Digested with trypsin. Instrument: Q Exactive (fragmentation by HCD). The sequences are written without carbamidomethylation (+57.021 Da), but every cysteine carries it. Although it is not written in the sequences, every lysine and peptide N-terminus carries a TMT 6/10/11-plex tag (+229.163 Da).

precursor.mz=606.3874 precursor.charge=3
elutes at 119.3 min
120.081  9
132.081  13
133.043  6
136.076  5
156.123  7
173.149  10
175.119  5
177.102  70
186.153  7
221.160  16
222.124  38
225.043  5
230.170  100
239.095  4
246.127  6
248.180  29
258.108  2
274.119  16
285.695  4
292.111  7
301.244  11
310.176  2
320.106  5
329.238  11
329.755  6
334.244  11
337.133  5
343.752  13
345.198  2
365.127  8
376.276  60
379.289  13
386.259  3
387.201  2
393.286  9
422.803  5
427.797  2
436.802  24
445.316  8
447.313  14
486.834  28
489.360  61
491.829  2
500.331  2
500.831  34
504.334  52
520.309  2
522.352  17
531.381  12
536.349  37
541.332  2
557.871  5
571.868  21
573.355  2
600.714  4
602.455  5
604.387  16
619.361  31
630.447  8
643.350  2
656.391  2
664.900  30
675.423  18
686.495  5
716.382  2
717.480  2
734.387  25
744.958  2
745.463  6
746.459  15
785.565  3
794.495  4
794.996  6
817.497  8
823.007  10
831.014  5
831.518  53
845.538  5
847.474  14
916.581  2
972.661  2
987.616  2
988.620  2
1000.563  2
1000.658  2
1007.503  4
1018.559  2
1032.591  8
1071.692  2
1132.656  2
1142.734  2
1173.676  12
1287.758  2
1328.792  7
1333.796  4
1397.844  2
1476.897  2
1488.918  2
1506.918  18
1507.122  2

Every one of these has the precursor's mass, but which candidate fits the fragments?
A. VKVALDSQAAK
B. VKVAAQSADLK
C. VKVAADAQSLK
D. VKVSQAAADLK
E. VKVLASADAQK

Choice D (VKVSQAAADLK). The matched b and y ions number 10 for A, 16 for B, 12 for C, 23 for D and 10 for E.

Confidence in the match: 99%
What each peak is:
230.170 cleaved tag
489.360 y2
376.276 y1
536.349 b6 2+
500.831 b5 2+
664.900 b9 2+
436.802 b4 2+
571.868 b7 2+
675.423 y4
604.387 y3
746.459 y5
343.752 b2 2+
329.238 b1
301.244 a1
393.286 b3 2+
817.497 y6
1032.591 y8
1328.792 b9
686.495 b2
600.714 prec-NH3 3+
785.565 b3
427.797 b4-H2O 2+
1071.692 b6
656.391 b9-NH3 2+
1142.734 b7
744.958 y10 2+
1000.658 b5
972.661 a5
258.108 int(AAD)
491.829 b5-H2O 2+
1488.918 y10